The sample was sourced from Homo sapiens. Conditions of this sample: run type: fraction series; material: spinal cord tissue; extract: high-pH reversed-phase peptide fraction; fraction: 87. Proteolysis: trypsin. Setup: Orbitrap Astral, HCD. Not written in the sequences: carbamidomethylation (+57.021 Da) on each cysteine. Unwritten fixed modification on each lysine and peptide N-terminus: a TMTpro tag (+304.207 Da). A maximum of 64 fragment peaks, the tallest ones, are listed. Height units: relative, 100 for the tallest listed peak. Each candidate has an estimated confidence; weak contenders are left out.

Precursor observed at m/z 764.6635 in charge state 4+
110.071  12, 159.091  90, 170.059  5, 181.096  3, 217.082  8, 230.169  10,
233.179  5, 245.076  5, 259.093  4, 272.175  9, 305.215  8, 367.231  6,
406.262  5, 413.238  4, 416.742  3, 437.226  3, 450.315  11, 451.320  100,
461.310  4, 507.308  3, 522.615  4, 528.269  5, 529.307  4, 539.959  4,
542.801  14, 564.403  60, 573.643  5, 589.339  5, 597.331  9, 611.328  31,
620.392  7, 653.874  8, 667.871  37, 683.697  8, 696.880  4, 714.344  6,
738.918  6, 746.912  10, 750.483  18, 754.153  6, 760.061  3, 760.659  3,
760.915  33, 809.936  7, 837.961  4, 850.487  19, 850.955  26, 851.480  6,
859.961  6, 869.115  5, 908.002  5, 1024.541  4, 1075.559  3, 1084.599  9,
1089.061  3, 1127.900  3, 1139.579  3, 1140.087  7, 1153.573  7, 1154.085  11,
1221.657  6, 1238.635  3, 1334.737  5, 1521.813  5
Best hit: TTITEPHHIWPTLTDEEWIK [99%]
Modifications: only the fixed ones | Formula: C129[13C]14H217N29[15N]4O40 | Calculated mass: 3054.6312 Da | Mass error: -2.1 ppm | Protein: Pre-mRNA-processing-splicing factor 8 (PRPF8, Q6P2Q9) | Protein's organism: Homo sapiens | Precursor neutral mass: 3054.625 Da | Order taken from the database: T4-E5, P6-H7, L13-D15
Peak annotations:
* 110.071 = immonium H
* 159.091 = immonium W
* 217.082 = internal TD
* 245.076 = internal DE
* 259.093 = internal EE
* 305.215 = cleaved tag
* 367.231 = y3-NH3^2
* 406.262 = b1
* 413.238 = internal PTLT
* 437.226 = internal HIW
* 451.320 = y1
* 507.308 = b2
* 528.269 = internal PTLTD
* 539.959 = b11^3
* 542.801 = b7^2
* 564.403 = y2
* 573.643 = b12^3
* 611.328 = b8^2
* 620.392 = b3
* 667.871 = b9^2
* 750.483 = y3
* 760.915 = b10^2
* 850.487 = b5
* 850.955 = b12-H2O^2
* 859.961 = b12^2
* 869.115 = b19^3
* 1024.541 = b15^2
* 1084.599 = b7
* 1089.061 = b16^2
* 1153.573 = b17^2
* 1154.085 = b17^2 iso1
* 1221.657 = b8
* 1334.737 = b9